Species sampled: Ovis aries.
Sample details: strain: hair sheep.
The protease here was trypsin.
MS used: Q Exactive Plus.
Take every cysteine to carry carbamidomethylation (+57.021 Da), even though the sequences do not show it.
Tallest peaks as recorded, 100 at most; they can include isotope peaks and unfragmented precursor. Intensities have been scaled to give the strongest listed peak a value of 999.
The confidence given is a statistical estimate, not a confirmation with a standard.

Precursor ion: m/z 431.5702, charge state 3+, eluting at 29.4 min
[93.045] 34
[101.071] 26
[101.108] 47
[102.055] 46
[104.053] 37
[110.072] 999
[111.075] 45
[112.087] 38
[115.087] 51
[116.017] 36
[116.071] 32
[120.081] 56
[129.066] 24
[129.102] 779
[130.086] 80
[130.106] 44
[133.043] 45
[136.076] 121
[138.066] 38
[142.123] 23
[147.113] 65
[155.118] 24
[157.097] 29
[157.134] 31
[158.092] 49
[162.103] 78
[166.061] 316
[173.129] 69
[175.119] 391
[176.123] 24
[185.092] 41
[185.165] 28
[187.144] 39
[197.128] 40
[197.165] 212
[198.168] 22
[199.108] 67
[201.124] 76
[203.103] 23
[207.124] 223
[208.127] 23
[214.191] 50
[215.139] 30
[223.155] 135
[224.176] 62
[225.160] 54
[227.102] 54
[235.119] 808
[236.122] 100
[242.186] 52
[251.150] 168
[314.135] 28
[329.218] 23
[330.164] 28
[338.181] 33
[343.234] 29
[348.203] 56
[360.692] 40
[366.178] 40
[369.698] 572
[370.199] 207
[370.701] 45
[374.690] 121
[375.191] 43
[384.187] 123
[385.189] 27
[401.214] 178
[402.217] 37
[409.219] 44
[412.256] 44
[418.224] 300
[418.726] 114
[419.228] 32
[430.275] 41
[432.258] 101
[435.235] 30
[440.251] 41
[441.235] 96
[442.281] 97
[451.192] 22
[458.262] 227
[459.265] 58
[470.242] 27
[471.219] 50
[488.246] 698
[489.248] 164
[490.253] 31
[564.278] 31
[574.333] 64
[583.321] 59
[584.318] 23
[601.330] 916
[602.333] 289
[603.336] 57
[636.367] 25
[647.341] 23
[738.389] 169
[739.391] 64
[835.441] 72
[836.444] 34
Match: KITDPHLSPER - 0.99
Formula: C56H93N17O18 | Theoretical neutral mass: 1291.6884 Da | Precursor error: +0.2 ppm | Intensity explained: 75% | Bond coverage: 8 of 10 | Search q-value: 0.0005 | Protein match: Inactive ribonuclease-like protein 9 (JEQ12_017984, A0A836D054) | Residues: 318-328 | Taxon: Ovis aries | Observed mass: 1291.689 Da | Specificity: one end was not made by the enzyme | Order taken from the database: K1-I2, P9-E10
Annotated peaks:
101.108 → a1
102.055 → immonium E
110.072 → immonium H
111.075 → immonium H iso1
112.087 → immonium R-NH3
157.097 → SP-CO internal
158.092 → y1-NH3
173.129 → LS-CO internal
175.119 → y1
176.123 → y1 iso1
185.092 → SP internal
187.144 → IT-CO internal
197.128 → IT-H2O internal
199.108 → PE-CO internal
201.124 → LS internal
207.124 → PH-CO internal
208.127 → PH-CO internal iso1
214.191 → a2
215.139 → IT internal
223.155 → HL-CO internal
224.176 → b2-H2O
225.160 → b2-NH3
227.102 → PE internal
235.119 → PH internal
236.122 → PH internal iso1
242.186 → b2
251.150 → HL internal
314.135 → TDP internal
330.164 → ITD internal
338.181 → HLS internal
343.234 → b3
348.203 → PHL internal
360.692 → y6-H2O^2
369.698 → y6^2
370.199 → y6^2 iso1
370.701 → y6^2 iso2
384.187 → y3-NH3
385.189 → y3-NH3 iso1
401.214 → y3
402.217 → y3 iso1
409.219 → y7-H2O^2
418.224 → y7^2
418.726 → y7^2 iso1
419.228 → y7^2 iso2
435.235 → PHLS internal
440.251 → b4-H2O
441.235 → b4-NH3
451.192 → TDPH internal
458.262 → b4
459.265 → b4 iso1
471.219 → y4-NH3
488.246 → y4
489.248 → y4 iso1
490.253 → y4 iso2
583.321 → y5-H2O
601.330 → y5
602.333 → y5 iso1
603.336 → y5 iso2
738.389 → y6
739.391 → y6 iso1
835.441 → y7
836.444 → y7 iso1